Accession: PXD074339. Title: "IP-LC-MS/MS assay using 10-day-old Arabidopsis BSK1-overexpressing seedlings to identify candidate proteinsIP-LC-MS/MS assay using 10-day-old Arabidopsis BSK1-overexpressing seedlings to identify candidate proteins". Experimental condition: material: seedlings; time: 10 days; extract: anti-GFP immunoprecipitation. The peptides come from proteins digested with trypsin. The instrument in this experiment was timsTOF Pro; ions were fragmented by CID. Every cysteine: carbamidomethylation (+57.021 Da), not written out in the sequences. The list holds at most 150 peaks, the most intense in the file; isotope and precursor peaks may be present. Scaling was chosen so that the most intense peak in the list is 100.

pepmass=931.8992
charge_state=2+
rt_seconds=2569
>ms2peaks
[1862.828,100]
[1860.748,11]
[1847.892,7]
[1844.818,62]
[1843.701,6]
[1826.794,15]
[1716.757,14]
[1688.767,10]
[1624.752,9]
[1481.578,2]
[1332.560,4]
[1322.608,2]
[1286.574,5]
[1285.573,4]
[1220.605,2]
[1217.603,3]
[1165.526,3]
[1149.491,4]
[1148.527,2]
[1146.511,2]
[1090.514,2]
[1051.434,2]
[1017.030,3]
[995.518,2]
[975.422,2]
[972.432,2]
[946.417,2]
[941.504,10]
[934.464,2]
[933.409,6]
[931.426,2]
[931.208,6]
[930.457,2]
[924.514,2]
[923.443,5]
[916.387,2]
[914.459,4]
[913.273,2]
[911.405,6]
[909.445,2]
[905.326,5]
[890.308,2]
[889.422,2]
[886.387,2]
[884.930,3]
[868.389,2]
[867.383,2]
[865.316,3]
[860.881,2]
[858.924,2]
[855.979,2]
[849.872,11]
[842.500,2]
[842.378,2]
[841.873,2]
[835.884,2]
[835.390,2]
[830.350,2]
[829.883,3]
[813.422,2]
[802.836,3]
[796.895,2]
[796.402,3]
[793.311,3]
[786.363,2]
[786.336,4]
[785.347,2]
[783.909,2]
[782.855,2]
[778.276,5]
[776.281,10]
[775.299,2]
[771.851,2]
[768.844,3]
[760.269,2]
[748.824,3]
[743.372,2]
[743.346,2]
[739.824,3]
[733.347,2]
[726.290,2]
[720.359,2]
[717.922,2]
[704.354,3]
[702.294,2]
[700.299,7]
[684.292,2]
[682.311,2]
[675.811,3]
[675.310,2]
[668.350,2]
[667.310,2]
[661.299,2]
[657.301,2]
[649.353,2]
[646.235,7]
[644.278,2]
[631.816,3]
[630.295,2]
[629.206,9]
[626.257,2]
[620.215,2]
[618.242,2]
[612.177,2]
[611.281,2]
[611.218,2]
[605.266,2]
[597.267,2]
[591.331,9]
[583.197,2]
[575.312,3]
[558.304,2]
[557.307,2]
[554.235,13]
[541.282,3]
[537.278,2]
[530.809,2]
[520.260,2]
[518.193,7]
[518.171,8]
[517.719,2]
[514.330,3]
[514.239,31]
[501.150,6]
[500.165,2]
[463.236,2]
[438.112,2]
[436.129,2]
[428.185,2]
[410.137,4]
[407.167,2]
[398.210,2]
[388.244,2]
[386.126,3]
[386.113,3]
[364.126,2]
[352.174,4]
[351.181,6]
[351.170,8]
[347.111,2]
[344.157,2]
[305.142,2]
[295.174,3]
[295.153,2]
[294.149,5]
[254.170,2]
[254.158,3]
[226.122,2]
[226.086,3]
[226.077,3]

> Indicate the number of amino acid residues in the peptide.
A total of 15 residues.

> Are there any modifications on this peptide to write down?
Nope.

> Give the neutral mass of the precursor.
1861.784 Da. Working: subtract the proton mass 1.00728 from the m/z, then multiply by 2.

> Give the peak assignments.
294.149 [y2] | 351.170 [y3] | 514.239 [y4] | 700.299 [y6] | 1217.603 [y10] | 518.171 [b4] | 646.235 [b5] | 793.311 [b6] | 785.347 [b13^2+] | 1716.757 [b14] | 626.257 [y5-NH3] | 226.086 [b2-NH3] | 500.165 [b4-H2O] | 501.150 [b4-NH3] | 629.206 [b5-NH3] | 775.299 [b6-H2O] | 776.281 [b6-NH3] | 905.326 [b7-NH3] | 1146.511 [b9-NH3] | 1332.560 [b11-NH3] | 849.872 [b14-H2O^2+] | 618.242 [a5] | 1688.767 [a14] | 1862.828 [precursor] | 295.153 [y2 13C] | 352.174 [y3 13C]

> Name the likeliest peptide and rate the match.
1. QNCDQFEKLGEYGFQ [high, 99%]

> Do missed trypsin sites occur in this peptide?
missed=1; after K8.

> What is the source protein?
Albumin (ALB, P02769, Bos taurus), residues 413 to 427.